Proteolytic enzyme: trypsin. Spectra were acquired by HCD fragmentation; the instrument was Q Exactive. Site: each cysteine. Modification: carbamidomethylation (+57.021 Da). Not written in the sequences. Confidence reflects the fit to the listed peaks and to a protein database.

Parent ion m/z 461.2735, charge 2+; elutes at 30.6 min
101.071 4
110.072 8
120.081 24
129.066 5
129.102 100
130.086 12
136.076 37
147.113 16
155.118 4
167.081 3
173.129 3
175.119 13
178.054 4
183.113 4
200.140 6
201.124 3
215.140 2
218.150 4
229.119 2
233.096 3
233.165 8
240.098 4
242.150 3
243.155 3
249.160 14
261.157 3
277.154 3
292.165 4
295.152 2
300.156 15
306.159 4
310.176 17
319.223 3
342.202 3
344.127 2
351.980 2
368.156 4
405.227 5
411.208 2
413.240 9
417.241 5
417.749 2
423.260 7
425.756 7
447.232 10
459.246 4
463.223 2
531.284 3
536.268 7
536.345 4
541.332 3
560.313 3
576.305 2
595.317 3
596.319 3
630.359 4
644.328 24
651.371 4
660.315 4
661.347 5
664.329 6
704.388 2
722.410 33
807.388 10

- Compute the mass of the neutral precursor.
  The calculation (m/z − 1.00728) × 2 returns 920.532 Da.

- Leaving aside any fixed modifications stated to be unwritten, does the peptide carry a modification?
  Nope.

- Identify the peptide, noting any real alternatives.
  AKADILYK (high, 99%)

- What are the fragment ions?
  y1+ 147.113, y2+ 310.176, y3+ 423.260, y4+ 536.345, y5+ 651.371, y6+ 722.410, y7++ 425.756, b2+ 200.140, y1-H2O+ 129.102, y1-NH3+ 130.086, y2-H2O+ 292.165, y7-NH3++ 417.241, b2-NH3+ 183.113, internal ADI 300.156, internal DIL 342.202, internal ADIL 413.240, imm Y 136.076

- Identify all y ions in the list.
  y1, y2, y3, y4, y5, y6 and y7.

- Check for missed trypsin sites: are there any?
  The sequence shows 1: after K2.

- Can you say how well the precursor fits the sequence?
  The deviation from the calculated m/z of 461.2738 is -0.7 ppm.